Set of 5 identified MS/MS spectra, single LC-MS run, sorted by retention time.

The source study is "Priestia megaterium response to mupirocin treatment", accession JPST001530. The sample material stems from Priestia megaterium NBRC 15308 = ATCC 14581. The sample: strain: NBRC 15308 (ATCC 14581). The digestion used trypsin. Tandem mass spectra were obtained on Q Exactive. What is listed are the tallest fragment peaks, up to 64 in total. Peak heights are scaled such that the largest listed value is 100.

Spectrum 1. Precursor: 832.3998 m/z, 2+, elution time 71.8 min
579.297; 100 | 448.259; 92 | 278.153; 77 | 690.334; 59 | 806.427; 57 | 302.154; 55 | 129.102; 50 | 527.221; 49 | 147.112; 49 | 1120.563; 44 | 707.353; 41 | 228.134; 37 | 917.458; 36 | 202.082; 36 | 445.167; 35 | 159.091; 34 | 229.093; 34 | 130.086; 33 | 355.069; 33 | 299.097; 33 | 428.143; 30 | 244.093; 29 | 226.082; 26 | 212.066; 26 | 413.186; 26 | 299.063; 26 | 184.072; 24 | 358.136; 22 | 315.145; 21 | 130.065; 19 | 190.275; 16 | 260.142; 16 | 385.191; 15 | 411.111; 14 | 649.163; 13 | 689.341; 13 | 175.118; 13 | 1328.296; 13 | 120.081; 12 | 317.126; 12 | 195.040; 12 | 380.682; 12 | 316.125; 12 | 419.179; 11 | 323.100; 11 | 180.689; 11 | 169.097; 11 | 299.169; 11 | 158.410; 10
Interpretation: VSNNEWQVQMGIMK [99%]
Molecular formula: C71H114N20O22S2
Theoretical neutral mass: 1662.7858 Da
Cleavages seen: 7 of 13
Protein's organism: Priestia megaterium
Order not shown by the fragments: V1-E5, W6-Q7, G11-I12
Ion assignments:
579.297; 100 = y5 | 448.259; 92 = y4 | 278.153; 77 = y2 | 690.334; 59 = y6-NH3 | 806.427; 57 = y7 | 302.154; 55 = MGI internal | 129.102; 50 = y1-H2O | 527.221; 49 = ? | 147.112; 49 = y1 | 1120.563; 44 = y9 | 707.353; 41 = y6 | 228.134; 37 = QV internal | 917.458; 36 = y8-NH3 | 202.082; 36 = SN internal | 445.167; 35 = SNNE internal | 159.091; 34 = imm(W) | 229.093; 34 = NN internal | 130.086; 33 = y1-NH3 | 355.069; 33 = ? | 299.097; 33 = ? | 428.143; 30 = ? | 244.093; 29 = NE internal | 226.082; 26 = NE-H2O internal | 212.066; 26 = ? | 413.186; 26 = ? | 299.063; 26 = ? | 184.072; 24 = SN-H2O internal | 358.136; 22 = NNE internal | 315.145; 21 = WQ internal | 130.065; 19 = ? | 190.275; 16 = ? | 260.142; 16 = y2-H2O | 385.191; 15 = ? | 411.111; 14 = ? | 649.163; 13 = ? | 689.341; 13 = ? | 175.118; 13 = ? | 1328.296; 13 = ? | 120.081; 12 = ? | 317.126; 12 = QMG internal | 195.040; 12 = ? | 380.682; 12 = ? | 316.125; 12 = SNN internal | 419.179; 11 = ? | 323.100; 11 = ? | 180.689; 11 = ? | 169.097; 11 = b2-H2O | 299.169; 11 = ? | 158.410; 10 = ?

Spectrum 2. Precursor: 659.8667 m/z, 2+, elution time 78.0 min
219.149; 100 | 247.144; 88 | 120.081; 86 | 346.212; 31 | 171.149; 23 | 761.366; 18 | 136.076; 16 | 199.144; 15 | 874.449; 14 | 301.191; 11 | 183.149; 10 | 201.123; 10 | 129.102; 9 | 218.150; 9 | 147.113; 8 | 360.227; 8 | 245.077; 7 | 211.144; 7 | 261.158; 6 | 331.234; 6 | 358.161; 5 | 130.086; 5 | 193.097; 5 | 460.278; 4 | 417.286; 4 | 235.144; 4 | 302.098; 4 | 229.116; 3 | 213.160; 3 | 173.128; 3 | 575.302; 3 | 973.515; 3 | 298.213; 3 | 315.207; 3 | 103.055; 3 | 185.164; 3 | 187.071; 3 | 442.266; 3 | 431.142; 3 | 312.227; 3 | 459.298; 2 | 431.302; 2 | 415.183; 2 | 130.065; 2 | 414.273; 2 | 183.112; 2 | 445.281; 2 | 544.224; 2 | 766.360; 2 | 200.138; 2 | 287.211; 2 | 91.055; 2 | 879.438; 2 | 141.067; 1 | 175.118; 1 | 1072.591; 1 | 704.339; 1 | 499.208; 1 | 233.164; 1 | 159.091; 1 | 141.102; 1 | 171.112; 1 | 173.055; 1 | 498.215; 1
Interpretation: FVVVLGEDELAK [99%]
Molecular formula: C61H99N13O19
Theoretical neutral mass: 1317.7180 Da
Cleavages seen: 10 of 11
Protein's organism: Priestia megaterium
Order not shown by the fragments: F1-V2
Ion assignments:
219.149; 100 = a2 | 247.144; 88 = b2 | 120.081; 86 = imm(F) | 346.212; 31 = b3 | 171.149; 23 = VV-CO internal | 761.366; 18 = y7 | 136.076; 16 = ? | 199.144; 15 = VV internal | 874.449; 14 = y8 | 301.191; 11 = ? | 183.149; 10 = ? | 201.123; 10 = y2-NH3 | 129.102; 9 = y1-H2O | 218.150; 9 = y2 | 147.113; 8 = y1 | 360.227; 8 = ? | 245.077; 7 = ED internal | 211.144; 7 = ? | 261.158; 6 = ? | 331.234; 6 = y3 | 358.161; 5 = DEL internal | 130.086; 5 = y1-NH3 | 193.097; 5 = ? | 460.278; 4 = y4 | 417.286; 4 = a4 | 235.144; 4 = ? | 302.098; 4 = GED internal | 229.116; 3 = ? | 213.160; 3 = VL internal | 173.128; 3 = ? | 575.302; 3 = y5 | 973.515; 3 = y9 | 298.213; 3 = VVV internal | 315.207; 3 = ? | 103.055; 3 = ? | 185.164; 3 = VL-CO internal | 187.071; 3 = GE internal | 442.266; 3 = y4-H2O | 431.142; 3 = GEDE internal | 312.227; 3 = VVL internal | 459.298; 2 = ? | 431.302; 2 = ? | 415.183; 2 = LGED internal | 130.065; 2 = ? | 414.273; 2 = ? | 183.112; 2 = ? | 445.281; 2 = b4 | 544.224; 2 = ? | 766.360; 2 = ? | 200.138; 2 = y2-H2O | 287.211; 2 = ? | 91.055; 2 = ? | 879.438; 2 = ? | 141.067; 1 = ? | 175.118; 1 = ? | 1072.591; 1 = y10 | 704.339; 1 = y6 | 499.208; 1 = ? | 233.164; 1 = ? | 159.091; 1 = ? | 141.102; 1 = ? | 171.112; 1 = LG internal | 173.055; 1 = ? | 498.215; 1 = ?

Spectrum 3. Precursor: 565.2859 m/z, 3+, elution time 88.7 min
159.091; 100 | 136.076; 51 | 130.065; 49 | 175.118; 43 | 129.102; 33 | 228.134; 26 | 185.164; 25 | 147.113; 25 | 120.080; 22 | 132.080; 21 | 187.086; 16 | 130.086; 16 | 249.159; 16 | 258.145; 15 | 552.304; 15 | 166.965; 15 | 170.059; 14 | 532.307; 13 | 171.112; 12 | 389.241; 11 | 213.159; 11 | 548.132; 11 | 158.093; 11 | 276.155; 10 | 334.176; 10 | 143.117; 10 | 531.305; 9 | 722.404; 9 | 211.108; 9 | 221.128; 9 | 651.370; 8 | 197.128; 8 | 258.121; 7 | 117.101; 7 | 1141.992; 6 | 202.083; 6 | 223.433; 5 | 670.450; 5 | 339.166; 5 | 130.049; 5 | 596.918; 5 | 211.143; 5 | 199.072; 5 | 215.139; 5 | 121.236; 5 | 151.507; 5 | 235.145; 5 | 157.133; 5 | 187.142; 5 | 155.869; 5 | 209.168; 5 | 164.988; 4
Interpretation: VQLDNSEWAVYIEK [99%]
Molecular formula: C77H116N18O25
Theoretical neutral mass: 1692.8359 Da
Cleavages seen: 7 of 13
Protein's organism: Priestia megaterium
Order not shown by the fragments: V1-Q2, L3-W8
Ion assignments:
159.091; 100 = imm(W) | 136.076; 51 = imm(Y) | 130.065; 49 = ? | 175.118; 43 = ? | 129.102; 33 = y1-H2O | 228.134; 26 = b2 | 185.164; 25 = ? | 147.113; 25 = y1 | 120.080; 22 = ? | 132.080; 21 = ? | 187.086; 16 = ? | 130.086; 16 = y1-NH3 | 249.159; 16 = ? | 258.145; 15 = y2-H2O | 552.304; 15 = y4 | 166.965; 15 = ? | 170.059; 14 = ? | 532.307; 13 = ? | 171.112; 12 = ? | 389.241; 11 = y3 | 213.159; 11 = ? | 548.132; 11 = ? | 158.093; 11 = ? | 276.155; 10 = y2 | 334.176; 10 = AVY internal | 143.117; 10 = ? | 531.305; 9 = ? | 722.404; 9 = y6 | 211.108; 9 = b2-NH3 | 221.128; 9 = ? | 651.370; 8 = y5 | 197.128; 8 = ? | 258.121; 7 = ? | 117.101; 7 = ? | 1141.992; 6 = ? | 202.083; 6 = ? | 223.433; 5 = ? | 670.450; 5 = ? | 339.166; 5 = ? | 130.049; 5 = ? | 596.918; 5 = ? | 211.143; 5 = ? | 199.072; 5 = ? | 215.139; 5 = ? | 121.236; 5 = ? | 151.507; 5 = ? | 235.145; 5 = ? | 157.133; 5 = ? | 187.142; 5 = ? | 155.869; 5 = ? | 209.168; 5 = ? | 164.988; 4 = ?

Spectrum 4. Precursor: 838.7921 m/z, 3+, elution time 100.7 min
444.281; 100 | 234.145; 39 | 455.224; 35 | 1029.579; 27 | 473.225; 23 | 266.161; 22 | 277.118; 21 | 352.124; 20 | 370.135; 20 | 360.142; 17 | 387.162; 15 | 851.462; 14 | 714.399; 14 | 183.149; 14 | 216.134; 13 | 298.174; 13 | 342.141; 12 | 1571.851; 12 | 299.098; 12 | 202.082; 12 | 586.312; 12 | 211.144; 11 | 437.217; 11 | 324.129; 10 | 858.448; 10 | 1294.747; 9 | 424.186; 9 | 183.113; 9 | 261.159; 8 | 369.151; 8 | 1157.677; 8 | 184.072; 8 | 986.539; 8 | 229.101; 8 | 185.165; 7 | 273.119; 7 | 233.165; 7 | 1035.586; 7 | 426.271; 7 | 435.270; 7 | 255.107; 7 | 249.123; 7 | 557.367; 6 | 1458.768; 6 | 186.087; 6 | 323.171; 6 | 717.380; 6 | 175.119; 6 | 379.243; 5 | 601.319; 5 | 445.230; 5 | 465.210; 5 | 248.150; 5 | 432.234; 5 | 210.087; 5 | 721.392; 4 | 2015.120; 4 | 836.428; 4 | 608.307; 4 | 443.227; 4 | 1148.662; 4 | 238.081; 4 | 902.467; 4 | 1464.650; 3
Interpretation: GGSNAIFEFLALHKPMMIIPLSK [90%]
Molecular formula: C117H188N28O29S2
Theoretical neutral mass: 2513.3538 Da
Cleavages seen: 9 of 22
Protein's organism: Priestia megaterium
Order not shown by the fragments: G1-S3, N4-A5, F7-L12, P15-I18, P20-L21, S22-K23
Ion assignments:
444.281; 100 = y4 | 234.145; 39 = y2 | 455.224; 35 = ? | 1029.579; 27 = y9 | 473.225; 23 = PMMI internal | 266.161; 22 = ? | 277.118; 21 = ? | 352.124; 20 = ? | 370.135; 20 = b5-NH3 | 360.142; 17 = PMM internal | 387.162; 15 = b5 | 851.462; 14 = ? | 714.399; 14 = ? | 183.149; 14 = ? | 216.134; 13 = y2-H2O | 298.174; 13 = PLS internal | 342.141; 12 = ? | 1571.851; 12 = ? | 299.098; 12 = b4-NH3 | 202.082; 12 = b3 | 586.312; 12 = PMMII internal | 211.144; 11 = ? | 437.217; 11 = ? | 324.129; 10 = ? | 858.448; 10 = ? | 1294.747; 9 = y11 | 424.186; 9 = FEF internal | 183.113; 9 = ? | 261.159; 8 = ? | 369.151; 8 = b5-H2O | 1157.677; 8 = y10 | 184.072; 8 = b3-H2O | 986.539; 8 = ? | 229.101; 8 = ? | 185.165; 7 = ? | 273.119; 7 = SNA internal | 233.165; 7 = ? | 1035.586; 7 = ? | 426.271; 7 = y4-H2O | 435.270; 7 = LALH internal | 255.107; 7 = SNA-H2O internal | 249.123; 7 = ? | 557.367; 6 = y5 | 1458.768; 6 = ? | 186.087; 6 = ? | 323.171; 6 = ? | 717.380; 6 = ? | 175.119; 6 = ? | 379.243; 5 = LHK internal | 601.319; 5 = ? | 445.230; 5 = ? | 465.210; 5 = ? | 248.150; 5 = ? | 432.234; 5 = ? | 210.087; 5 = ? | 721.392; 4 = ? | 2015.120; 4 = y17 | 836.428; 4 = ? | 608.307; 4 = ? | 443.227; 4 = ? | 1148.662; 4 = ? | 238.081; 4 = ? | 902.467; 4 = ? | 1464.650; 3 = ?

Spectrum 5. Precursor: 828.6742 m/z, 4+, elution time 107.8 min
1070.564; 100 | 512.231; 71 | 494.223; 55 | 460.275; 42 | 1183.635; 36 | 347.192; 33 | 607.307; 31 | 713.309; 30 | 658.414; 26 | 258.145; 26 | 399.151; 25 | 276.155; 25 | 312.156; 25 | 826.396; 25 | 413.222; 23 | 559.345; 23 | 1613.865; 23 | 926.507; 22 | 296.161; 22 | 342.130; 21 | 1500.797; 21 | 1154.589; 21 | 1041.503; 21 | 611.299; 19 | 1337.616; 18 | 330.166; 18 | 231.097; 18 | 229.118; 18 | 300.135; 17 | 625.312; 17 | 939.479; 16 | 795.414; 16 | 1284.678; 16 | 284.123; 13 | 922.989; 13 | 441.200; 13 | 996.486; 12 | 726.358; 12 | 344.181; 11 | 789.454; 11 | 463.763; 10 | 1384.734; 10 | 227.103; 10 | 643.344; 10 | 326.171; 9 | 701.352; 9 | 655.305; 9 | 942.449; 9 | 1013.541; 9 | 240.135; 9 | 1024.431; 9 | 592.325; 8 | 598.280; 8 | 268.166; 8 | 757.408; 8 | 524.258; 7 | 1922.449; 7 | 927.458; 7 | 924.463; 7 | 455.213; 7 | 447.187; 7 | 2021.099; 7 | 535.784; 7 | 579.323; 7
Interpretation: EAIDTLKGEGPEDLTELCLTLGSHMVVLAEK [90%]
Molecular formula: C143H239N35O50S2
Theoretical neutral mass: 3310.6676 Da
Cleavages seen: 13 of 30
Protein's organism: Priestia megaterium
Order not shown by the fragments: E1-E16, C18-L19, E30-K31
Ion assignments:
1070.564; 100 = y10 | 512.231; 71 = b5-H2O | 494.223; 55 = ? | 460.275; 42 = y4 | 1183.635; 36 = y11 | 347.192; 33 = y3 | 607.307; 31 = ? | 713.309; 30 = ? | 658.414; 26 = y6 | 258.145; 26 = y2-H2O | 399.151; 25 = GPED internal | 276.155; 25 = y2 | 312.156; 25 = ? | 826.396; 25 = ? | 413.222; 23 = ? | 559.345; 23 = y5 | 1613.865; 23 = y15 | 926.507; 22 = y8 | 296.161; 22 = b3-H2O | 342.130; 21 = PED internal | 1500.797; 21 = y14 | 1154.589; 21 = ? | 1041.503; 21 = ? | 611.299; 19 = ? | 1337.616; 18 = b13-H2O | 330.166; 18 = y3-NH3 | 231.097; 18 = TE internal | 229.118; 18 = ID internal | 300.135; 17 = ? | 625.312; 17 = b6-H2O | 939.479; 16 = b9-H2O | 795.414; 16 = ? | 1284.678; 16 = y12 | 284.123; 13 = EGP internal | 922.989; 13 = ? | 441.200; 13 = ? | 996.486; 12 = b10-H2O | 726.358; 12 = b14-NH3²⁺ | 344.181; 11 = LTE internal | 789.454; 11 = y7 | 463.763; 10 = y8²⁺ | 1384.734; 10 = ? | 227.103; 10 = PE internal | 643.344; 10 = ? | 326.171; 9 = LTE-H2O internal | 701.352; 9 = ? | 655.305; 9 = ? | 942.449; 9 = ? | 1013.541; 9 = y9 | 240.135; 9 = ? | 1024.431; 9 = ? | 592.325; 8 = y11²⁺ | 598.280; 8 = ? | 268.166; 8 = ? | 757.408; 8 = ? | 524.258; 7 = ? | 1922.449; 7 = ? | 927.458; 7 = ? | 924.463; 7 = ? | 455.213; 7 = PEDL internal | 447.187; 7 = TELC internal | 2021.099; 7 = ? | 535.784; 7 = y10²⁺ | 579.323; 7 = ?